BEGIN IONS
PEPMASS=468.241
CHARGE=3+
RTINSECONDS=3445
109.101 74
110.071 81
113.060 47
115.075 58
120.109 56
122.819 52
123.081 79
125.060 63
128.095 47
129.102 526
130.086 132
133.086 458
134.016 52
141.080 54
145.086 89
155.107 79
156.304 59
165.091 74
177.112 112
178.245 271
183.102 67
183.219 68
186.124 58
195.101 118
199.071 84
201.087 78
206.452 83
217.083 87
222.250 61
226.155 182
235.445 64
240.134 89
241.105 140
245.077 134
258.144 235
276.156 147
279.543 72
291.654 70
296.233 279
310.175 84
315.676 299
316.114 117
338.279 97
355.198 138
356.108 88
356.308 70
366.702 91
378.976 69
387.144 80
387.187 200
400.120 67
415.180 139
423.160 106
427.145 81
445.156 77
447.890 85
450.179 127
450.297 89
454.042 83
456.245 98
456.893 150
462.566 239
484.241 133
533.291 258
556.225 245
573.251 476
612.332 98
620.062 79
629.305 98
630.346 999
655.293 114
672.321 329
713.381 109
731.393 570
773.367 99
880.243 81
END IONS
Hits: {"KEDEAVTPKEEK": "99%"}
Mods: none; Chemical formula: C59H99N15O24; Theoretical neutral mass: 1401.6987 Da; Matched intensity: 58%; Backbone bonds with an ion: 6 of 11; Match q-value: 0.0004; Observed mass: 1401.701 Da; Residues the ladder does not order: K1-E2, D3-A5, K9-E10, E11-K12
Peak labels:
* 129.10 = y1-H2O
* 130.09 = y1-NH3
* 201.09 = internal-EA
* 217.08 = internal-ED-CO
* 226.16 = internal-PK
* 240.13 = b2-H2O
* 245.08 = internal-ED
* 258.14 = b2
* 276.16 = y2
* 315.68 = y5++
* 316.11 = internal-DEA
* 355.20 = internal-PKE
* 387.19 = b7++
* 415.18 = internal-DEAV
* 445.16 = internal-EDEA
* 456.25 = internal-TPKE
* 462.57 = p-NH3+++
* 484.24 = internal-PKEE
* 533.29 = y4
* 556.23 = b5-NH3
* 573.25 = b5
* 612.33 = y5-H2O
* 630.35 = y5
* 655.29 = b6-NH3
* 672.32 = b6
* 713.38 = y6-H2O
* 731.39 = y6
* 773.37 = b7

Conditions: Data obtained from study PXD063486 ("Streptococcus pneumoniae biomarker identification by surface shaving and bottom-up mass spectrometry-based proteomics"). Species of origin: Streptococcus pneumoniae. Sample details: strain: CCUG 17113; material: intact cells (surface-shaved peptides); medium: Columbia agar with 5% horse blood; time: 18 h (stationary phase); extract: trypsin surface shaving; method: Orbitrap Fusion Lumos, DDA. The digest was prepared with trypsin.